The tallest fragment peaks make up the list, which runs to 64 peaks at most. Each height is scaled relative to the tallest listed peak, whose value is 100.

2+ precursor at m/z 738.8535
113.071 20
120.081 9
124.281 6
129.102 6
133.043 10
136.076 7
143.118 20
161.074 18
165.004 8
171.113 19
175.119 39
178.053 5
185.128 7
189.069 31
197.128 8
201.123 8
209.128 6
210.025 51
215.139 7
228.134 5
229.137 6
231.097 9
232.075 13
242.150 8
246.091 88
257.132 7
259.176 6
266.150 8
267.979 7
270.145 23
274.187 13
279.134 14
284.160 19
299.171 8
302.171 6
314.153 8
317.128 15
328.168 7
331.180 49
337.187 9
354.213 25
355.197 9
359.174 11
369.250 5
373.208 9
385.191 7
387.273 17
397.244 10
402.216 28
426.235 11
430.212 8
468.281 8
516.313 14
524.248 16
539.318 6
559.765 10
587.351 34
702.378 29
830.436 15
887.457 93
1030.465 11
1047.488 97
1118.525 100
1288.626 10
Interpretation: GMGLAC[Carbamidomethyl]GQDAELVR
Conf.: secure, 99%
Mods: carbamidomethylation on C6
Elemental formula: C59H101N19O21S2
Cleavages seen: 12 of 13
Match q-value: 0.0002
From protein: Dihydropyrimidine dehydrogenase [NADP(+)] (PLOB_00007355, A0ABN8QN57)
Taxon: Porites lobata
Explained peaks:
  175.119 y1
  274.187 y2
  387.273 y3
  516.313 y4
  587.351 y5
  702.378 y6
  830.436 y7
  887.457 y8
  1047.488 y9
  524.248 y9++
  1118.525 y10
  559.765 y10++
  1288.626 y12
  189.069 b2
  246.091 b3
  359.174 b4
  430.212 b5
  1030.465 y9-NH3
  161.074 a2
  331.180 a4
  402.216 a5
  143.118 internal-GL-CO
  171.113 internal-GL
  185.128 internal-LA
  232.075 internal-AC[Carbamidomethyl]
  242.150 internal-GLA
  133.043 imm C(cam)

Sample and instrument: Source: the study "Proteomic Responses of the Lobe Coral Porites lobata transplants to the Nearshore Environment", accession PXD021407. Source species: Porites lobata. Recorded for this sample: material: coral fragment; extract: host S9 post-mitochondrial protein fraction, tryptic digest. enzyme=trypsin. The fragmentation method was HCD, and the measurements were made on Q Exactive.